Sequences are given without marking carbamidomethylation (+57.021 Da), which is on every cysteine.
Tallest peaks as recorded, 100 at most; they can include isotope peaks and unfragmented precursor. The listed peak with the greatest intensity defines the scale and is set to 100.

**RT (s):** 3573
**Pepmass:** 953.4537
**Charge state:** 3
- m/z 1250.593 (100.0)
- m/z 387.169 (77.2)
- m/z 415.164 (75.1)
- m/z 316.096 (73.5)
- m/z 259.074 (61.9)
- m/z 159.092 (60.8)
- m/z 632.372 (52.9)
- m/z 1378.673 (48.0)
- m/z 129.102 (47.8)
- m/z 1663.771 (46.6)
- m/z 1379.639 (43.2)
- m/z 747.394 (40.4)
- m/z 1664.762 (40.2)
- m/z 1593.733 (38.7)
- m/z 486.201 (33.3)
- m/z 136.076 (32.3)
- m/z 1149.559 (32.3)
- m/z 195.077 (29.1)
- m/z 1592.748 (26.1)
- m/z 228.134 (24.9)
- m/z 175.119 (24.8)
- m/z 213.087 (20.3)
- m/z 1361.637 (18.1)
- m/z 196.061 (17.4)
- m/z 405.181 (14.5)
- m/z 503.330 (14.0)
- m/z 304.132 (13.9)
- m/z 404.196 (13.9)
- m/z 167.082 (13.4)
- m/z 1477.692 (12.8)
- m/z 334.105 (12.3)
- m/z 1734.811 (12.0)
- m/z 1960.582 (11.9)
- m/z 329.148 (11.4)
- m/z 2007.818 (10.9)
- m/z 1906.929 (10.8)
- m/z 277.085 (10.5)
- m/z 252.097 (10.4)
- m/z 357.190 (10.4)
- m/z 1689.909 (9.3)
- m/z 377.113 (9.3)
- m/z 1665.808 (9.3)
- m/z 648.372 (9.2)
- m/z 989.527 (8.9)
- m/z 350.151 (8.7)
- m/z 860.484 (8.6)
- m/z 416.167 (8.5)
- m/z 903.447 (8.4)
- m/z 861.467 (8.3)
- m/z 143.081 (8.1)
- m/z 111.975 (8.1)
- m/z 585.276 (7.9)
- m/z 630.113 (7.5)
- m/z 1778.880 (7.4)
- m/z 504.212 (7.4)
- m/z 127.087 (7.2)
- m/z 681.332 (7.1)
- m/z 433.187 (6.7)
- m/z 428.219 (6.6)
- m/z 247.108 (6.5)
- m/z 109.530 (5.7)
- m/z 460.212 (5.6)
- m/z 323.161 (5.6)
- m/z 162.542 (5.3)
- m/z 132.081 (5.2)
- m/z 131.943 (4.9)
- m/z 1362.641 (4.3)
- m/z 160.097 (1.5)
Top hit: EM[Oxidation]GVAVWYTAAADVQTCEIDESLKR
Conf.: very high, 99%
Matched intensity: 68%; Bonds covered: 17 of 24; From protein: KaiC-like domain-containing protein (TPE_1537, S5ZN64); Residues: 156-180
What each peak is: 136.08: imm(Y), 143.08: internal AA, 159.09: imm(W), 160.10: imm(W)+i, 175.12: y1, 213.09: b2-CH4SO, 228.13: internal VQ, 259.07: b2-H2O, 277.09: b2, 304.13: internal M[Oxidation]GV, 316.10: b3-H2O, 329.15: internal AAAD, 334.11: b3, 350.15: internal WY, 357.19: internal AVW, 415.16: b4-H2O, 416.17: b4-H2O+i, 486.20: b5-H2O, 503.33: y4, 504.21: b5, 585.28: b6-H2O, 632.37: y5, 681.33: y11-NH3²⁺, 747.39: y6, 860.48: y7, 903.45: y16²⁺, 989.53: y8, 1149.56: y9, 1250.59: y10, 1361.64: y11-NH3, 1362.64: y11-NH3+i, 1378.67: y11, 1592.75: y13, 1663.77: y14, 1664.76: y14+i, 1734.81: y15, 1906.93: y17

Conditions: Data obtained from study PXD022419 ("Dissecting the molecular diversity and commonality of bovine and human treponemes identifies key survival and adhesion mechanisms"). Recorded for this sample: organism: Treponema pedis; material: cell pellet. Proteins were subjected to digestion with trypsin. MS/MS acquired on Q Exactive.